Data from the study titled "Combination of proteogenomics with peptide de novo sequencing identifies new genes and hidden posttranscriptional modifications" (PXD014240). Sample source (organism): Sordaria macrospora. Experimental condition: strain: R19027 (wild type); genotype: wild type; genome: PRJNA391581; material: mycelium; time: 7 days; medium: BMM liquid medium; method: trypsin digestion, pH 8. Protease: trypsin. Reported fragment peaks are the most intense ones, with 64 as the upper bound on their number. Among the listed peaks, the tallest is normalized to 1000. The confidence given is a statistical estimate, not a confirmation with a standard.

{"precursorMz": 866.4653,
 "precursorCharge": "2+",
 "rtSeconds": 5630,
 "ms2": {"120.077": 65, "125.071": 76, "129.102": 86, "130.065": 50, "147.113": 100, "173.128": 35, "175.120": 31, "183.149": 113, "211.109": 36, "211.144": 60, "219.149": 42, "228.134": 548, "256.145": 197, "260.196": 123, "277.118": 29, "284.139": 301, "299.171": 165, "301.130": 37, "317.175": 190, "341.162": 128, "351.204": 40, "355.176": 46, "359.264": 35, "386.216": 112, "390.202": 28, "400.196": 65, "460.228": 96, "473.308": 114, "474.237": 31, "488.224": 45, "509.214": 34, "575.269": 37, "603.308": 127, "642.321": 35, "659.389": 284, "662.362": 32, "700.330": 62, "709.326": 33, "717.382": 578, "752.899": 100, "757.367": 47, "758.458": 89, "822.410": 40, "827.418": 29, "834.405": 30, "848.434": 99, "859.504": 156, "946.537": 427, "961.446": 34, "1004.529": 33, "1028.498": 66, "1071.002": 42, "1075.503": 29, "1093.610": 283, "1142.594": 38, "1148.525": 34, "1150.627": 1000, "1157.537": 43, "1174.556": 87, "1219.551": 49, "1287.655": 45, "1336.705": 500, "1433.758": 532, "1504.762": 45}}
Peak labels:
147.113  y(1)
260.196  y(2)
359.264  y(3)
473.308  y(4)
659.389  y(5)
758.458  y(6)
859.504  y(7)
946.537  y(8)
1093.610  y(9)
1150.627  y(10)
1336.705  y(11)
1433.758  y(12)
717.382  y(12)^2
752.899  y(13)^2
228.134  b(2)
299.171  b(3)
129.102  y(1)-H2O
211.109  b(2)-NH3
256.145  internal PW-CO
284.139  internal PW
301.130  internal WN
341.162  internal PWG
355.176  internal APW
400.196  internal VWN
474.237  internal STVW
Suggested sequence: INAPWGFSTVWNVIK
Match probability: 99%
Monoisotopic mass: 1730.9144 Da | Mass error: +0.9 ppm | Cleavages seen: 13 of 14 | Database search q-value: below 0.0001 | Source protein: CRAL-TRIO domain-containing protein (SMACR_03703, A0A8S9A4I2) | Location: 213-227 | Taxon: Sordaria macrospora | Measured neutral mass: 1730.916 Da | Peptide ends: one end was not made by the enzyme | Order not fixed by the main ion series: I1-N2